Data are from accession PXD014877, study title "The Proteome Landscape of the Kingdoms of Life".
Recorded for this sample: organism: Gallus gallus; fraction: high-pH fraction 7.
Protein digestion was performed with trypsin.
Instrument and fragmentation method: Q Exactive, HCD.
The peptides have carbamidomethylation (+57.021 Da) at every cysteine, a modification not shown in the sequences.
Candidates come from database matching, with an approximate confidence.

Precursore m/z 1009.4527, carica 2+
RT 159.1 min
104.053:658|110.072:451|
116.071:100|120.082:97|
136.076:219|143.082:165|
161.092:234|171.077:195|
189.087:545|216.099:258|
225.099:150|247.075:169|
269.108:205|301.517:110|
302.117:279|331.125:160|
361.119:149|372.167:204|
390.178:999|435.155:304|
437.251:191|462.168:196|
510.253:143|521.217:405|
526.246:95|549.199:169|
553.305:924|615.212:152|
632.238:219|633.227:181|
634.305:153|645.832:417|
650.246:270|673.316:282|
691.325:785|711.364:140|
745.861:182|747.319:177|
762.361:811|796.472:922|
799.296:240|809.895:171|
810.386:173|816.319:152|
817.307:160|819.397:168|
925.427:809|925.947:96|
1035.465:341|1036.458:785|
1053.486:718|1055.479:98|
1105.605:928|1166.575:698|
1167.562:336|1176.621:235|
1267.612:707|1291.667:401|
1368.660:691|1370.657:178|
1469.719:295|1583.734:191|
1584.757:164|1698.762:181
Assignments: 104.05: M immonium; 110.07: H immonium; 120.08: F immonium; 136.08: Y immonium; 161.09: a(2); 171.08: b(2)-H2O; 189.09: b(2); 216.10: internal NT; 225.10: internal HS; 247.08: internal MD; 269.11: internal MH; 302.12: b(3)-H2O; 331.13: internal DNT; 361.12: internal MDN; 372.17: y(3)-H2O; 390.18: y(3); 435.16: b(4); 462.17: internal TMDN; 521.22: y(4); 549.20: b(5); 632.24: b(6)-H2O; 633.23: b(6)-NH3; 634.31: y(5); 650.25: b(6); 673.32: y(6)-H2O; 691.33: y(6); 762.36: y(7); 925.43: y(8); 1035.47: y(9)-H2O; 1036.46: y(9)-NH3; 1053.49: y(9); 1166.58: y(10); 1267.61: y(11); 1368.66: y(12); 1469.72: y(13); 1583.73: y(14); 1698.76: y(15)
Leading candidate: STMDNTTTIQYAGLMHSF, probability 0.99
Mods: none; Chemical formula: C86H132N22O30S2; Monoisotopic mass: 2016.8921 Da; Precursor error: -0.6 ppm; Explained intensity: 66%; Backbone bonds with an ion: 14 of 17; Measured neutral mass: 2016.891 Da; Cleavage: one end was not made by the enzyme; Order not fixed by the main ion series: S1-T2, H16-F18